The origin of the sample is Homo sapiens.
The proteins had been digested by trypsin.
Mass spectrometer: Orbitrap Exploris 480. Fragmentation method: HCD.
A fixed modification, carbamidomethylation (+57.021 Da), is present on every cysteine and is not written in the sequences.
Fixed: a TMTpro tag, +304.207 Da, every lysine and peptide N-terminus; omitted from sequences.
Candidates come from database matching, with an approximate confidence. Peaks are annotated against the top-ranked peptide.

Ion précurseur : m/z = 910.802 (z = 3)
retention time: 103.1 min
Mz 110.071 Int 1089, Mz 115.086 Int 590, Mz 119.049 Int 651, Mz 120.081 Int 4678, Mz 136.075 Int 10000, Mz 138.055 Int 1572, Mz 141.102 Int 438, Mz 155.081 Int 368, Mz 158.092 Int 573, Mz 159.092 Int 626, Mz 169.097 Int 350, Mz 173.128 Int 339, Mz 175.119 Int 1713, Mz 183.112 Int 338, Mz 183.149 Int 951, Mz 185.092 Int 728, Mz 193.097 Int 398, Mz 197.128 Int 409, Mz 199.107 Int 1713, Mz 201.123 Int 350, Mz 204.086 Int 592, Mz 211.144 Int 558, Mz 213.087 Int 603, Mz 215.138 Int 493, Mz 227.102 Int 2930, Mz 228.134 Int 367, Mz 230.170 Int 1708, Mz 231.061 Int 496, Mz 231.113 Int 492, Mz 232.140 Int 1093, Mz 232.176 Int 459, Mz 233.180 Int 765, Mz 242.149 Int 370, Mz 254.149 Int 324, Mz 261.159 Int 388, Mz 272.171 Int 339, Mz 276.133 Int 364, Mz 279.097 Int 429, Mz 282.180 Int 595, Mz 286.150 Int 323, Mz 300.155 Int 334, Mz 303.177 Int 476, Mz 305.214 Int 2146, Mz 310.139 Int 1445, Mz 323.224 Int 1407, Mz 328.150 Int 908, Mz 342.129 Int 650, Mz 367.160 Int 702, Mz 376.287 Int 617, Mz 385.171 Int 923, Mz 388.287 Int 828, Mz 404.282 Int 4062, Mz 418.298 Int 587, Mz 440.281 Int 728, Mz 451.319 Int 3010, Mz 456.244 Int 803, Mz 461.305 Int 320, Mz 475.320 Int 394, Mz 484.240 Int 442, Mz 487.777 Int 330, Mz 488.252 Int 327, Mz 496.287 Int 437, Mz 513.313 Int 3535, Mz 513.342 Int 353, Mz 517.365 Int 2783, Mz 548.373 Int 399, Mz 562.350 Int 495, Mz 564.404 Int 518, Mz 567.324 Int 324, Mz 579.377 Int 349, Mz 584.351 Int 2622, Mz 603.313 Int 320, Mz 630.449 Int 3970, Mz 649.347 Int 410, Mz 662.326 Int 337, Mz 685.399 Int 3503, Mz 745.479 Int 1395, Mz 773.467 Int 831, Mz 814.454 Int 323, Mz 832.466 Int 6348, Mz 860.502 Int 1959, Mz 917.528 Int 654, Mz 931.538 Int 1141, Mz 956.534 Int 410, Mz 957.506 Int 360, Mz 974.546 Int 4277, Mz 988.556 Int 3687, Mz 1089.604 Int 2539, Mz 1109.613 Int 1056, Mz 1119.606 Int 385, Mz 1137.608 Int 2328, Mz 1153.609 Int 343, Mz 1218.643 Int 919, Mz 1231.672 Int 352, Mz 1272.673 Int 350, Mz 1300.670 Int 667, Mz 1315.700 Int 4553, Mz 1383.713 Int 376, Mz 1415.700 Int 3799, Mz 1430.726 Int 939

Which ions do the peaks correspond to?
175.119 y1+ +R
232.140 y2+ +G
303.177 y3+ +A
513.313 y5+ +PL
584.351 y6+ +A
685.399 y7+ +T
832.466 y8+ +F
931.538 y9+ +V
988.556 y10+ +G
1089.604 y11+ +T
1218.643 y12+ +E
1315.700 y13+ +P
1430.726 y14+ +D
404.282 b1+ +V
517.365 b2+ +L
630.449 b3+ +L
745.479 b4+ +N[Deamidated]
860.502 b5+ +D
917.528 b6+ +G
974.546 b7+ +G
1137.608 b8+ +Y
1300.670 b9+ +Y
1415.700 b10+ +D
158.092 y1-NH3+
286.150 y3-NH3+
496.287 y5-NH3+
567.324 y6-NH3+
814.454 y8-H2O+
649.347 y13-H2O++
956.534 b7-H2O+
1119.606 b8-H2O+
376.287 a1+
1109.613 a8+
1272.673 a9+
141.102 internal AP-CO
169.097 internal AP
183.149 internal PL-CO
185.092 internal DP-CO
199.107 internal PE-CO
211.144 internal PL
213.087 internal DP
227.102 internal PE
231.061 internal N[Deamidated]D
242.149 internal LAG
279.097 internal YD
282.180 internal APL
310.139 internal PET-H2O
328.150 internal PET
342.129 internal DPE
385.171 internal PETG
484.240 internal PETGV
120.081 immonium F
136.075 immonium Y
305.214 tag ion

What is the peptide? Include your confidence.
VLLN[Deamidated]DGGYYDPETGVFTAPLAGR (confidence 99%)

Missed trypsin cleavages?
Zero missed sites.

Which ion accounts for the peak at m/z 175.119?
The identity of the m/z 175.119 peak is y1+: the last residue (R), charge 1+.

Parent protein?
EMILIN-1 (EMILIN1, Q9Y6C2), residues 892 to 914.

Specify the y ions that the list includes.
y1, y2, y3, y5, y6, y7, y8, y9, y10, y11, y12, y13 and y14.